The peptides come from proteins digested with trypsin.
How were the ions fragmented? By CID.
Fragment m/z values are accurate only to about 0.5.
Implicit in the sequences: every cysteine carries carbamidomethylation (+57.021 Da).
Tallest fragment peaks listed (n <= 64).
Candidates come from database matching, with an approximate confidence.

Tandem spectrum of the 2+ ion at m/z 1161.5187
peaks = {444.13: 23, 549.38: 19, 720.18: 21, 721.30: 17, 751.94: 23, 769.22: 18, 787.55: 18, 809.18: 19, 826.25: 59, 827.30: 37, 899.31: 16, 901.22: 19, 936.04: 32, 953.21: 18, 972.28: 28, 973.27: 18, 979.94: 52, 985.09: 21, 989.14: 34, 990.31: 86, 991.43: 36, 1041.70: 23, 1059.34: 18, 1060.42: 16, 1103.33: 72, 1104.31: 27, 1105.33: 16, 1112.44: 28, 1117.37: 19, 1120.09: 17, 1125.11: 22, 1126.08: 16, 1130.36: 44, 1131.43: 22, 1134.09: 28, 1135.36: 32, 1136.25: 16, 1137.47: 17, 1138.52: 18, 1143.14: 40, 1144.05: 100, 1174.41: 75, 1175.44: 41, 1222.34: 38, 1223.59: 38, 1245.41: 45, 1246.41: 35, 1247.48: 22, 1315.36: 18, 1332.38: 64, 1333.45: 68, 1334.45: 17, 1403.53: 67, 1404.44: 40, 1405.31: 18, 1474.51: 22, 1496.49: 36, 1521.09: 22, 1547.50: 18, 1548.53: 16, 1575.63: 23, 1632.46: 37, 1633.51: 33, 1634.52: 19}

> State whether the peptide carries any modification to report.
Modifications to report: none.

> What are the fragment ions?
769.22 y_8; 809.18 y_9-NH3; 826.25 y_9; 827.30 y_9 13C; 901.22 b_8-H2O; 972.28 b_9-H2O or y_10-NH3; 979.94 y_20++; 989.14 y_10; 990.31 b_9; 991.43 b_9 13C; 1059.34 b_10-H2O; 1103.33 y_11; 1104.31 y_11 13C; 1130.36 b_11-H2O; 1131.43 b_11-H2O 13C; 1174.41 y_12; 1175.44 y_12 13C; 1245.41 y_13; 1246.41 y_13 13C; 1315.36 y_14-NH3 or b_13-H2O; 1332.38 y_14; 1333.45 b_13; 1334.45 b_13 13C; 1403.53 y_15; 1404.44 y_15 13C; 1474.51 y_16; 1496.49 b_14; 1575.63 y_17; 1632.46 y_18; 1633.51 y_18 13C

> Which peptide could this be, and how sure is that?
YSIYYGTAASAANYGGYGGNSSK
Match confidence: almost certain

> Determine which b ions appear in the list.
b9, b13 and b14.